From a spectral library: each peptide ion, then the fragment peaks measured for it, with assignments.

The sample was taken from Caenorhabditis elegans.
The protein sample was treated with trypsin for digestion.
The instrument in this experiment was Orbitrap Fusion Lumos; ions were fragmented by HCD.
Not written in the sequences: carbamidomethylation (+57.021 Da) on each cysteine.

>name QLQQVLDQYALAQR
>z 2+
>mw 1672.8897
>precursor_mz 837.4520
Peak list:
119.735   35
129.066   35
175.119   121 y(1)+
196.145   109
197.129   155
204.135   33
214.156   212 a(2)+
215.139   31
224.140   149 b(2)-H2O+
225.124   100 b(2)-NH3+
228.135   36 int. QV
240.099   100
242.151   150 b(2)+
257.125   131 int. QQ
286.151   45 y(2)-NH3+
294.146   41
303.179   89 y(2)+
311.173   59
339.168   111
352.199   122 b(3)-H2O+
353.184   348 b(3)-NH3+
356.197   63 int. QQV
357.186   54 y(3)-NH3+
370.211   223 b(3)+
374.217   225 y(3)+
387.240   41
452.259   52
464.213   37
469.282   32
480.259   95 b(4)-H2O+
481.244   245 b(4)-NH3+
487.300   150 y(4)+
498.272   66 b(4)+
506.259   49
535.291   49
552.318   38
558.339   193 y(5)+
563.288   34
566.297   32
567.288   35
579.328   56 b(5)-H2O+
580.315   189 b(5)-NH3+
597.337   52 b(5)+
707.881   85 y(12)-H2O++
721.402   201 y(6)+
807.446   40 b(7)-H2O+
819.941   34
828.451   238 parent-H2O++
828.951   304 parent-H2O++ isotope
831.447   31
832.437   99 y(7)-NH3+
849.460   509 y(7)+
947.463   34 y(8)-NH3+
964.487   611 y(8)+
1060.552   41 y(9)-NH3+
1077.571   1000 y(9)+
1087.556   32
1088.542   32
1176.640   453 y(10)+
1286.684   45 y(11)-H2O+
1287.677   152 y(11)-NH3+
1304.697   356 y(11)+
1415.734   137 y(12)-NH3+
1432.754   233 y(12)+
//
Estimated probability: 99%

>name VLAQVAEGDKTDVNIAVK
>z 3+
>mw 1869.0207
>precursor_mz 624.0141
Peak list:
129.103   109 y(1)-H2O+
147.113   147 y(1)+
157.134   250 int. LA-CO
159.092   99
178.243   81
185.130   128 int. LA
185.166   799 a(2)+
200.104   275 int. AQ
200.139   81
213.161   470 b(2)+
216.103   76
239.097   74
246.182   114 y(2)+
254.151   77
272.164   71
299.174   114 int. AQV
306.113   87
313.189   86 int. LAQ
316.132   88
317.221   100 y(3)+
325.190   112
377.152   93
452.748   130
474.336   67
480.251   66
499.251   71
544.345   78 y(5)+
580.317   99 y(11)++
602.331   292
614.800   69
615.305   101
643.423   98 y(6)+
644.847   111 y(12)++
672.313   134
680.364   403 y(13)++
683.365   77
715.415   73
729.899   311 y(14)++
752.328   87
757.451   1000
785.417   219 y(15)-NH3++
793.925   131 y(15)++
802.444   208
822.335   78
829.448   902 y(16)++
859.480   94 y(8)+
875.399   65
885.990   209 y(17)++
904.485   128
921.409   72
931.490   344
975.523   101
987.589   71 y(9)+
992.565   89
998.556   168
1034.491   110
1043.525   89
1060.528   123
1062.554   361
1114.554   78
1159.632   158 y(11)+
1288.679   131 y(12)+
1359.721   206 y(13)+
1458.798   88 y(14)+
//
Estimated probability: 99%

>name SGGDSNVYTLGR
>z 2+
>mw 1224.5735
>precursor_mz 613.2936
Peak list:
120.081   32
129.102   37
145.061   75 b(2)+
148.067   83
148.078   53
159.093   93
170.061   90
173.130   54
175.120   109 y(1)+
178.247   99
201.126   64
202.083   117 b(3)+
230.079   58 int. GGD
232.142   172 y(2)+
240.099   54
285.773   48
317.111   131 b(4)+
345.226   99 y(3)+
355.071   73
356.075   129
357.072   159
358.071   175
386.132   51 b(5)-H2O+
404.149   64
446.275   403 y(4)+
455.154   56
483.149   76
490.301   56
500.184   55
501.163   99 b(6)-NH3+
505.264   75
545.750   45
565.325   52
591.316   55
600.234   73 b(7)-NH3+
609.340   1000 y(5)+
705.681   47
708.409   374 y(6)+
786.780   45
795.400   58
822.450   220 y(7)+
878.415   56
909.480   317 y(8)+
910.441   186
911.424   134
933.081   48
935.443   45
975.497   56
978.473   64
1021.452   108
1024.510   96 y(9)+
1081.541   119 y(10)+
//
Estimated probability: 99%

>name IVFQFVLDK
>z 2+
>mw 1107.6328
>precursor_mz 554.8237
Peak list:
110.072   11
120.081   92 imm(F)
129.103   24 y(1)-H2O+
136.076   17
147.113   49 y(1)+
156.312   11
158.196   10
165.103   44
171.151   12
175.119   22
178.244   26
185.166   715 a(2)+
185.185   22
199.145   21
199.181   50
213.161   294 b(2)+
219.150   44 int. VF-CO
223.109   14
224.138   10
227.176   15
247.145   56 int. VF
248.140   24 int. FQ-CO
259.108   35
262.141   97 y(2)+
276.136   196 int. FQ
296.534   11
328.189   12 int. VLD
358.177   14
359.207   22
360.229   44 b(3)+
375.223   154 y(3)+
389.222   20
397.815   12
399.250   31
423.205   183 int. FQF
429.252   12
440.237   25 y(7)-NH3++
448.749   30 y(7)++
471.258   17 b(4)-NH3+
474.293   117 y(4)+
475.252   16
488.038   13
488.289   25 b(4)+
494.279   57
522.275   115 int. VFQF
536.289   16
585.312   20
590.335   13
607.359   22 a(5)+
621.362   331 y(5)+
635.358   46 b(5)+
645.261   19
731.409   33 y(6)-H2O+
732.397   107 y(6)-NH3+
749.421   139 y(6)+
750.413   70
797.490   43
861.448   28
878.489   16
896.489   1000 y(7)+
896.657   17
911.520   16
911.786   13
995.556   182 y(8)+
//
Estimated probability: 99%